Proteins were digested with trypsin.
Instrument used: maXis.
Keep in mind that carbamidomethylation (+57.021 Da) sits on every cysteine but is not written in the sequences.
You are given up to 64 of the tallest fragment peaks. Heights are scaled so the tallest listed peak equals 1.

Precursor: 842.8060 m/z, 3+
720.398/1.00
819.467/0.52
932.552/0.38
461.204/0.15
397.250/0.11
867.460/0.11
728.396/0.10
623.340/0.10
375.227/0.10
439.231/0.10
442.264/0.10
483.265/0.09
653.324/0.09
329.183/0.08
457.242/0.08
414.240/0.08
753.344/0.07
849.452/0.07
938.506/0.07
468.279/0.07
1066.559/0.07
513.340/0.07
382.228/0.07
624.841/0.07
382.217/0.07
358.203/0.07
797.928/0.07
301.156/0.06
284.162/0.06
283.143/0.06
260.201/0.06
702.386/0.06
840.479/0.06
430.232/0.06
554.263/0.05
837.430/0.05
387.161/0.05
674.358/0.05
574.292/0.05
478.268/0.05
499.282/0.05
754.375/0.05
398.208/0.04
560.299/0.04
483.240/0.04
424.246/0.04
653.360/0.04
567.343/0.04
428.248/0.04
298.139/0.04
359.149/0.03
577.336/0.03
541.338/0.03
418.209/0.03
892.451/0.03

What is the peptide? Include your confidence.
SLTHDVTIAQTVTNIIVPTFDIK
Posterior probability: 99%
Competing matches: none

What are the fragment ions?
260.201 [y2], 375.227 [y3], 623.340 [y5], 720.398 [y6], 819.467 [y7], 932.552 [y8], 439.231 [b4], 554.263 [b5], 653.324 [b6], 754.375 [b7], 867.460 [b8], 938.506 [b9], 1066.559 [b10], 797.928 [b15²⁺], 358.203 [y3-NH3], 702.386 [y6-H2O], 284.162 [b3-H2O], 849.452 [b8-H2O], 624.841 [b12-H2O²⁺], 329.183 [internal QTV], 414.240 [internal TIAQ], 430.232 [internal QTVT], 461.204 [internal PTFD], 574.292 [internal PTFDI]

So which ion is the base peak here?
m/z 720.398 is identified as y6, representing the last 6 residues (PTFDIK), charge 1+.